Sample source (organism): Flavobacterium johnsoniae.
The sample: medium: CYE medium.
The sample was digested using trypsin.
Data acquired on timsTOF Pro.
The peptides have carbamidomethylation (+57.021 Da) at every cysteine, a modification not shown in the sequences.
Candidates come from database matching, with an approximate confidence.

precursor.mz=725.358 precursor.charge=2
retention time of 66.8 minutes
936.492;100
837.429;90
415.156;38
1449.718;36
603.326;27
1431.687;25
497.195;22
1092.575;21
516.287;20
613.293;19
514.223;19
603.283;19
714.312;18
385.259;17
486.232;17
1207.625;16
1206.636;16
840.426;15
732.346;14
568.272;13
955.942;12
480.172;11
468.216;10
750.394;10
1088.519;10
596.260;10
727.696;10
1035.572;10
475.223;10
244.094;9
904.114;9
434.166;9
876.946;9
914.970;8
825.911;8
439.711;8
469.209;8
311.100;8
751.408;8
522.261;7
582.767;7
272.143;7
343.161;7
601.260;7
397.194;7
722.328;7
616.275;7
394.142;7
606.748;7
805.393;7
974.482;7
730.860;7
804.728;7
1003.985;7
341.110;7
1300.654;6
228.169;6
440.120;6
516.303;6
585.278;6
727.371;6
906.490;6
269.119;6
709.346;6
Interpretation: NENGVVSFSMPIR
Estimated confidence: 99%
Modifications: none
Backbone bonds with an ion: 9 of 12
Species: Flavobacterium johnsoniae
Measured neutral mass: 1448.701 Da
Annotated peaks:
936.492;100 y8
837.429;90 y7
415.156;38 b4
1449.718;36 prec
603.326;27 y5
1431.687;25 ?
497.195;22 b5-NH3
1092.575;21 y10
516.287;20 ?
613.293;19 b6
514.223;19 b5
603.283;19 ?
714.312;18 ?
385.259;17 y3
486.232;17 a5
1207.625;16 ?
1206.636;16 y11
840.426;15 ?
732.346;14 ?
568.272;13 ?
955.942;12 ?
480.172;11 ?
468.216;10 ?
750.394;10 y6
1088.519;10 ?
596.260;10 b6-NH3
727.696;10 ?
1035.572;10 y9
475.223;10 ?
244.094;9 b2
904.114;9 ?
434.166;9 ?
876.946;9 ?
914.970;8 ?
825.911;8 ?
439.711;8 ?
469.209;8 ?
311.100;8 ?
751.408;8 ?
522.261;7 ?
582.767;7 ?
272.143;7 ?
343.161;7 ?
601.260;7 ?
397.194;7 ?
722.328;7 ?
616.275;7 ?
394.142;7 ?
606.748;7 ?
805.393;7 ?
974.482;7 ?
730.860;7 ?
804.728;7 ?
1003.985;7 ?
341.110;7 b3-NH3
1300.654;6 ?
228.169;6 ?
440.120;6 ?
516.303;6 y4
585.278;6 ?
727.371;6 ?
906.490;6 ?
269.119;6 ?
709.346;6 ?